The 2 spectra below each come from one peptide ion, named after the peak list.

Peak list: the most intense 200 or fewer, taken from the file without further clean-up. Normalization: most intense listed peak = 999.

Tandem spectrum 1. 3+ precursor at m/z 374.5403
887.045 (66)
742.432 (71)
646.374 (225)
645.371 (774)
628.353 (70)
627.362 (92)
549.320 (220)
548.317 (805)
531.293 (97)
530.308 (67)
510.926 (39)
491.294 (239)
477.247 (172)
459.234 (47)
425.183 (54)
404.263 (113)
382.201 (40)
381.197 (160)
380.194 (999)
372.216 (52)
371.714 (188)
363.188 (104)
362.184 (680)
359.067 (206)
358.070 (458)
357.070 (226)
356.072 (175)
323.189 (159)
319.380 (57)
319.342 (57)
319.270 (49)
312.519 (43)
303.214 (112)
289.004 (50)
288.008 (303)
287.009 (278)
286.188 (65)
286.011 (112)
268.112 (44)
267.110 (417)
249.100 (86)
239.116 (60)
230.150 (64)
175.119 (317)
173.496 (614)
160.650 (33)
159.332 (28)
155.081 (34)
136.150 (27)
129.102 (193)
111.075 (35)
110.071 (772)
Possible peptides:
  HELPPGSTKR (confidence 99%)
Assigned peaks: 380.194 (b3), 548.317 (y5), 645.371 (y6), 110.071 (immonium H), 362.184 (b3-H2O), 267.110 (b2), 175.119 (y1), 491.294 (y4), 646.374 (y6 isotope), 549.320 (y5 isotope), 371.714 (y7++), 477.247 (b4), 381.197 (b3 isotope), 323.189 (y6++), 404.263 (y3), 303.214 (y2), 363.188 (b3-H2O isotope), 531.293 (y5-NH3), 627.362 (y6-H2O), 249.100 (b2-H2O), 530.308 (y5-H2O), 286.188 (y2-NH3), 230.150 (internal-TK), 239.116 (a2), 372.216 (y7++ isotope), 459.234 (b4-H2O), 268.112 (b2 isotope), 382.201 (b3 2nd isotope), 111.075 (immonium H isotope), 155.081 (internal-PG)

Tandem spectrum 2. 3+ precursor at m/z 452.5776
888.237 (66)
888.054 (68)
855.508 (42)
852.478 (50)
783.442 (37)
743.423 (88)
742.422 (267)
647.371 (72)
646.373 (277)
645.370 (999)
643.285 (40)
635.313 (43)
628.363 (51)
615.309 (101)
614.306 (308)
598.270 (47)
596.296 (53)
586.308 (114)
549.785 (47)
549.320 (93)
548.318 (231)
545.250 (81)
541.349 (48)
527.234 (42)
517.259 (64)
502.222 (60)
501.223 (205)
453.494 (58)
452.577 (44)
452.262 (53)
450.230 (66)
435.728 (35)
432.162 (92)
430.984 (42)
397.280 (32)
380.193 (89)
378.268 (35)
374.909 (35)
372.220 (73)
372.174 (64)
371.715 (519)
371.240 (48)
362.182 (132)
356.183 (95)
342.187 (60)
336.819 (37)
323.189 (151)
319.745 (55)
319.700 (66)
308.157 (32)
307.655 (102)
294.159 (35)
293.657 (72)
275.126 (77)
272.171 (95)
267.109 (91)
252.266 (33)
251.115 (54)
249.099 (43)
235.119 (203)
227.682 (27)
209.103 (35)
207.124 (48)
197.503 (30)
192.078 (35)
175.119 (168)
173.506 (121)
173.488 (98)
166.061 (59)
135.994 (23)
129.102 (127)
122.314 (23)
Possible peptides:
  PHHELPPGSTKR (confidence 99%)
Assigned peaks: 645.370 (y6), 371.715 (y7++), 614.306 (b5), 646.373 (y6 isotope), 742.422 (y7), 548.318 (y5), 501.223 (b4), 235.119 (b2), 175.119 (y1), 323.189 (y6++), 362.182 (internal-HEL-H2O), 586.308 (a5), 307.655 (b5++), 615.309 (b5 isotope), 356.183 (b6++), 549.320 (y5 isotope), 267.109 (internal-HE), 380.193 (internal-HEL), 743.423 (y7 isotope), 275.126 (internal-HH), 372.220 (y7++ isotope), 647.371 (y6 2nd isotope), 502.222 (b4 isotope), 251.115 (b4++), 596.296 (b5-H2O), 207.124 (a2), 452.577 (precursor+++), 249.099 (internal-HE-H2O), 855.508 (y8), 308.157 (b5++ isotope)

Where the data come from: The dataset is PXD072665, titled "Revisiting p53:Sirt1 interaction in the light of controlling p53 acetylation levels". The sample was sourced from Homo sapiens. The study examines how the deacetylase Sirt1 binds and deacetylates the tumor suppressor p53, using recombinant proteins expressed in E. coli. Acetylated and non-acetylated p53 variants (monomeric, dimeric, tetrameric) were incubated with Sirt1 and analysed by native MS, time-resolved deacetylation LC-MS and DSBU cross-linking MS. The sample: material: recombinant acetylated p53 with Sirt1; genotype: p53 wild type (tetrameric), acetylated by p300; treatment: Sirt1 deacetylation with NAD+; time: 0 min after Sirt1 addition; extract: ArgC digest. MS2 fragmentation method: HCD.